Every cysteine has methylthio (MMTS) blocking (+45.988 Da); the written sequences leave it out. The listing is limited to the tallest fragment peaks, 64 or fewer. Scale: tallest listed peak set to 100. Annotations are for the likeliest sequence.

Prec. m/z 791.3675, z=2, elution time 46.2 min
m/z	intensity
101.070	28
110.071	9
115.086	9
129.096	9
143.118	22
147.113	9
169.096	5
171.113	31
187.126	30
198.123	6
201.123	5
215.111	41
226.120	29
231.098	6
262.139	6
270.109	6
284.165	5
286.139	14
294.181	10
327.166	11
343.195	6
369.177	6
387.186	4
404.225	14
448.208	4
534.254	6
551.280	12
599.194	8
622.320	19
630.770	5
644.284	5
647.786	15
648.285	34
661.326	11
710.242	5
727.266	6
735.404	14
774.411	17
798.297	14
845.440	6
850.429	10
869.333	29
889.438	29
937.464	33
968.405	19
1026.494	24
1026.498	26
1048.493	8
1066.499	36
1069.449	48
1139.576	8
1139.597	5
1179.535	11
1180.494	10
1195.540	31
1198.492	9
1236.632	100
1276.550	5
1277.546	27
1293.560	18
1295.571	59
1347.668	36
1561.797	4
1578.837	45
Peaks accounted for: 147.113 -> y1; 294.181 -> y2; 551.280 -> y4; 622.320 -> y5; 735.404 -> y6; 850.429 -> y7; 937.464 -> y8; 1066.499 -> y9; 1195.540 -> y10; 286.139 -> b3; 387.186 -> b4; 534.254 -> y4-17; 1048.493 -> y9-18; 369.177 -> b4-18; 101.070 -> Q immonium
Ranking:
1. VDATEESDLAQEFK [confident]
Mods: none
Formula: C67H104N16O28
Calculated mass: 1580.7206 Da
Precursor mass error: -0.1 ppm
Bond coverage: 10 of 13
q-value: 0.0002
Protein: Protein disulfide-isomerase (EOD39_0113, A0A444UQJ4)
Looks chimeric with: TLQPLHDLAADAASR/2 at m/z 789.92, with 343.195 -> b3; 404.225 -> y4; 661.326 -> y7; 774.411 -> y8; 889.438 -> y9; 1026.494 -> y10; 1139.576 -> y11; 1236.632 -> y12

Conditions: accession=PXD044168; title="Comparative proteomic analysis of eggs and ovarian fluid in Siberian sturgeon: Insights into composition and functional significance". Species sampled: Acipenser baerii. The peptides result from digestion with trypsin. Spectra were acquired on Orbitrap Exploris 480.